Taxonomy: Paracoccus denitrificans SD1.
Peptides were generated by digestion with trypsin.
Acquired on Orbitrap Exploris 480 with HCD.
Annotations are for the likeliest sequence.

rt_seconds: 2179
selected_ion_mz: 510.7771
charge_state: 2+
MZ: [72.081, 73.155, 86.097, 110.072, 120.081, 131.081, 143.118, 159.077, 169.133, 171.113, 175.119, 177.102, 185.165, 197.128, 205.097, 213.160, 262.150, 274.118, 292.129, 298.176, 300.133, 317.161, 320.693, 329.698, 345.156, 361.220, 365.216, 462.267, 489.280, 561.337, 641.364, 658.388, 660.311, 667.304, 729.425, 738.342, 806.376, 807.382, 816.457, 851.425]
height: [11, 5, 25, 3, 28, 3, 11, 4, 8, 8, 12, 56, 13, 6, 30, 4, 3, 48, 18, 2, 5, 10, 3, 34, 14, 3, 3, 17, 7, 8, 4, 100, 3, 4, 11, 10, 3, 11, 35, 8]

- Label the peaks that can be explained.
  175.12 → y1 +R
262.15 → y2 +S
361.22 → y3 +V
462.27 → y4 +T
561.34 → y5 +V
658.39 → y6 +P
329.70 → y6²⁺
729.43 → y7 +A
365.22 → y7²⁺
816.46 → y8 +S
205.10 → b2 +GF
292.13 → b3 +S
641.36 → y6-NH3
320.69 → y6-H2O²⁺
274.12 → b3-H2O
345.16 → b4-H2O
177.10 → a2
131.08 → internal SA-CO
159.08 → internal SA
169.13 → internal PV-CO
197.13 → internal PV
298.18 → internal PVT
72.08 → imm. V
120.08 → imm. F

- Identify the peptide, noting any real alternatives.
  GFSAPVTVSR
Estimated confidence: high, 99%